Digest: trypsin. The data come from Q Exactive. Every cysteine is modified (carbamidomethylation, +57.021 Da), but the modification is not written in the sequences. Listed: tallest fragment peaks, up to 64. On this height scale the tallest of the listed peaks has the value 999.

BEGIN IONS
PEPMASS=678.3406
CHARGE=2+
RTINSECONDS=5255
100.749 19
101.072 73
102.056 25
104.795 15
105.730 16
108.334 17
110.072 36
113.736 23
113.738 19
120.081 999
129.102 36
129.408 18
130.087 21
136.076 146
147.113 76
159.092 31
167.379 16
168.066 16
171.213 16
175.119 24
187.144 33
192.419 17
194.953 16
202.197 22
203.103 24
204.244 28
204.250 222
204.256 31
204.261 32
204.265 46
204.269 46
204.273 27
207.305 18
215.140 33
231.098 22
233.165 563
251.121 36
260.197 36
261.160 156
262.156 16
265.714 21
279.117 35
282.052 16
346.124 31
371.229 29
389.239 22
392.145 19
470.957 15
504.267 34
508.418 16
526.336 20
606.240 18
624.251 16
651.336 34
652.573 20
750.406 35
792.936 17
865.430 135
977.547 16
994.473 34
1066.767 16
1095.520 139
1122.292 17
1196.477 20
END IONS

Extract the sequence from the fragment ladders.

With m/z 678.3406 and charge 2+, the precursor has a neutral mass of 1354.667 Da.

y series, reading in from the C-terminus, initial value water plus a proton (19.018):
y1 147.113: +128.095 = K
y2 260.197: +113.084 = L/I
y3 389.239: +129.042 = E
y4 504.267: +115.028 = D
y5 651.336: +147.069 = F
y6 750.406: +99.070 = V
y7 865.430: +115.024 = D
y8 994.473: +129.043 = E
y9 1095.520: +101.047 = T
The gap from the last y ion to the whole peptide (MH+) is 260.15, which corresponds to tentatively F + L/I, order unknown

These steps get as far as <260.15>TEDVFDELK, leaving the gaps open. Read L as L or I.

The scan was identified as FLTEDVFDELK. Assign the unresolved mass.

FL weighs 260.152, for the gap of 260.15.
Total: 1354.666 Da calculated, 1354.667 Da from the precursor.

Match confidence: 0.99
Fragment annotation: 147.11 y1, 260.20 y2, 389.24 y3, 504.27 y4, 651.34 y5, 750.41 y6, 865.43 y7, 994.47 y8, 1095.52 y9, 261.16 b2, 129.10 y1-H2O, 130.09 y1-NH3, 371.23 y3-H2O, 233.17 a2, 187.14 internal-LT-CO, 203.10 internal-TE-CO, 215.14 internal-LT, 231.10 internal-TE, 346.12 internal-TED, 392.15 internal-FDE, 102.06 imm. E, 120.08 imm. F